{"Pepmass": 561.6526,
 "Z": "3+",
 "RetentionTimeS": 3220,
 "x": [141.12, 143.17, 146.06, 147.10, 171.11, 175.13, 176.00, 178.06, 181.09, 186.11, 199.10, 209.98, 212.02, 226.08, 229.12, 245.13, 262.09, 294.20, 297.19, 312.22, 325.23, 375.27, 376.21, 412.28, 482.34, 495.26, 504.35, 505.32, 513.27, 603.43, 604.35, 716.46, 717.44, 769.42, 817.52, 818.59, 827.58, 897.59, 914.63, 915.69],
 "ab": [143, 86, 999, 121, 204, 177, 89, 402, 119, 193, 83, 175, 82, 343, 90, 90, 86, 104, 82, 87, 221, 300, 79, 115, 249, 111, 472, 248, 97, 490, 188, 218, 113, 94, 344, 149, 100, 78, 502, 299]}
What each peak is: 175.13 is y(1) | 262.09 is y(2) | 375.27 is y(3) | 504.35 is y(4) | 603.43 is y(5) | 716.46 is y(6) | 817.52 is y(7) | 914.63 is y(8) | 186.11 is b(1) | 178.06 is b(3)++ | 482.34 is b(4) | 769.42 is b(7) | 245.13 is y(2)-NH3 | 897.59 is y(8)-NH3 | 229.12 is a(2) | 604.35 is y(5) iso1 | 717.44 is y(6) iso1 | 818.59 is y(7) iso1 | 915.69 is y(8) iso1
Best hit: [+57.0215]-KAPQVSTPTLVEISR
Reliability: favoured
Other possibilities: K[+57.0215]APQVSTPTLVEISR, outside chance
Localization is not certain.
Neutral mass: 1681.936 Da

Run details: Protease: trypsin. Fragmentation mode: HCD. Fragments were measured at unit resolution, so match them within 0.5 m/z.